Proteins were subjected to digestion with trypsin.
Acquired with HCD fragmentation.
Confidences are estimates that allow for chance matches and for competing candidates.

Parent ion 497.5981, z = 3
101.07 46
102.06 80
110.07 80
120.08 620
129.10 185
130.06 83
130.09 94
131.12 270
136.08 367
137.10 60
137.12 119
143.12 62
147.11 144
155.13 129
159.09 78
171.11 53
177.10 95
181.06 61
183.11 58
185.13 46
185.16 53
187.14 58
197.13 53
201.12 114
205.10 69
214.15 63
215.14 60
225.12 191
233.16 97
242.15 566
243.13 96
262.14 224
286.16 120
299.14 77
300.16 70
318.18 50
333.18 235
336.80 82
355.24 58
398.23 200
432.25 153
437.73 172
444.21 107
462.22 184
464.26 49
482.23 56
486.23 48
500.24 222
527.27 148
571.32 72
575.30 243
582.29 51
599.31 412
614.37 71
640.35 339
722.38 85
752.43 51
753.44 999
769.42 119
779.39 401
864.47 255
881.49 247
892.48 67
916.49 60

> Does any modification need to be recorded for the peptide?
Yes, as follows: deamidation on N12.

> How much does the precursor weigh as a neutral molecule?
Result 1489.772 Da; calc: (m/z − 1.00728) × 3.

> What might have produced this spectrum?
1. KQQDVLGFLEAN[Deamidated]K (99%)

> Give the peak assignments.
m/z 120.08: b2-H2O++
m/z 599.31: b5
m/z 779.39: y7
m/z 575.30: y5
m/z 333.18: y3
m/z 262.14: y2
m/z 500.24: b4
m/z 129.10: y1-H2O
m/z 462.22: y4
m/z 437.73: y8-H2O++
m/z 147.11: y1
m/z 769.42: b7
m/z 444.21: y4-H2O
m/z 130.09: y1-NH3
m/z 722.38: y6
m/z 102.06: imm(E)
m/z 571.32: a5
m/z 892.48: y8
m/z 916.49: b8
m/z 482.23: b4-H2O
m/z 582.29: b5-NH3
m/z 318.18: int. LGF
m/z 101.07: imm(Q)

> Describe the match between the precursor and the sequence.
Calculated m/z: 497.5998; error: -3.5 ppm.

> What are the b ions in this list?
b4, b5, b7 and b8.